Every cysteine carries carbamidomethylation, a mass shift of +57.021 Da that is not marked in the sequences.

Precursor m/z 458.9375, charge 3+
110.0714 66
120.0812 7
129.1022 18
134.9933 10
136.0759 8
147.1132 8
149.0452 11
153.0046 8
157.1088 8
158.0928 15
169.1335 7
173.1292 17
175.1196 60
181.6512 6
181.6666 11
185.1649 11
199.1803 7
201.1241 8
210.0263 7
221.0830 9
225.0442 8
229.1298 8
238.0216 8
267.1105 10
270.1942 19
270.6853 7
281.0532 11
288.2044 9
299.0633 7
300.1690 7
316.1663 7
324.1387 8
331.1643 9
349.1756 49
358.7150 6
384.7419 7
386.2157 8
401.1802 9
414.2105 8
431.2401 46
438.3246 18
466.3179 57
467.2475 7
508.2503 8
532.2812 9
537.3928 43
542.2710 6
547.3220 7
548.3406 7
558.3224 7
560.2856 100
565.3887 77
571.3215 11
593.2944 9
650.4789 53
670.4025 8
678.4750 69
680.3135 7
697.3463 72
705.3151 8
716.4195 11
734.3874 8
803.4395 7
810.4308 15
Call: RIPVVIHEANAR (near certain)
Mods: none
Elemental formula: C60H103N21O16
Precursor error: +1.1 ppm
Explained intensity: 68%
Protein match: UDP-N-acetylglucosamine--N-acetylmuramyl-(pentapeptide) pyrophosphoryl-undecaprenol N-acetylglucosamine transferase (murG, P9WJK9)
Location: 158-169
Organism: Mycobacterium tuberculosis
Observed mass: 1373.791 Da
Assignments:
110.0714: immonium H
157.1088: y1-H2O
158.0928: y1-NH3
175.1196: y1
229.1298: y2-NH3
267.1105: int(HE)
270.1942: b2
349.1756: y6++
414.2105: y4-NH3
431.2401: y4
438.3246: a4
466.3179: b4
537.3928: a5
542.2710: y5-H2O
560.2856: y5
565.3887: b5
650.4789: a6
678.4750: b6
680.3135: y6-NH3
697.3463: y6
810.4308: y7

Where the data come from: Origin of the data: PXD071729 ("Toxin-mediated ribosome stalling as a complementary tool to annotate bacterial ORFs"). The biological material was derived from Mycobacterium tuberculosis H37Rv. Protease: trypsin. The instrument in this experiment was Orbitrap Eclipse.